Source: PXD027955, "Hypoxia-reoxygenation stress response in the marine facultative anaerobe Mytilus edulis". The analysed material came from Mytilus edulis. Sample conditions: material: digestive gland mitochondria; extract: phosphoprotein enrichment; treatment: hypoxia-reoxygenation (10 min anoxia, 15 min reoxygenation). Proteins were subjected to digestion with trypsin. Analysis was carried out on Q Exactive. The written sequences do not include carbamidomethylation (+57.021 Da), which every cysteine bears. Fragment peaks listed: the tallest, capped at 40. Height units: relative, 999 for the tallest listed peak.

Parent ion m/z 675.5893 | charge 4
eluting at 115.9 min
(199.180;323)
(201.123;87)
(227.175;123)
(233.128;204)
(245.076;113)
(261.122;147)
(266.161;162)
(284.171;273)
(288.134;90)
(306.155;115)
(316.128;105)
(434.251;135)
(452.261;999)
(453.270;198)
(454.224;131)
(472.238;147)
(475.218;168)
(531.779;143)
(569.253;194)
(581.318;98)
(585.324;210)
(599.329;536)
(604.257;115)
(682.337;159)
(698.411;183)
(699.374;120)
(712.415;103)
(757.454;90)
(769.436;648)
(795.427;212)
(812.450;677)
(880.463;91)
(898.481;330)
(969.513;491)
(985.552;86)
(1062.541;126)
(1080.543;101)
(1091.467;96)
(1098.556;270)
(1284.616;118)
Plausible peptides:
1. IIDKDINPYVDEWEAEGIFPAHK (confident)
Monoisotopic mass: 2698.3279 Da; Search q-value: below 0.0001; Taxon: Mytilus edulis; Order not shown by the fragments: D3-D5, P8-W13, P20-A21, H22-K23
Annotation: [(284.171, "y2+"), (452.261, "y4+"), (599.329, "y5+"), (712.415, "y6+"), (769.436, "y7+"), (898.481, "y8+"), (969.513, "y9+"), (1098.556, "y10+"), (227.175, "b2+"), (585.324, "b5+"), (698.411, "b6+"), (812.450, "b7+"), (266.161, "y2-H2O+"), (434.251, "y4-H2O+"), (880.463, "y8-H2O+"), (1080.543, "y10-H2O+"), (453.270, "b4-NH3+"), (795.427, "b7-NH3+"), (199.180, "a2+"), (233.128, "internal PY-CO"), (245.076, "internal DE"), (261.122, "internal PY"), (288.134, "internal EW-CO"), (306.155, "internal PAH"), (316.128, "internal EW"), (472.238, "internal IDKD"), (475.218, "internal PYVD"), (604.257, "internal PYVDE")]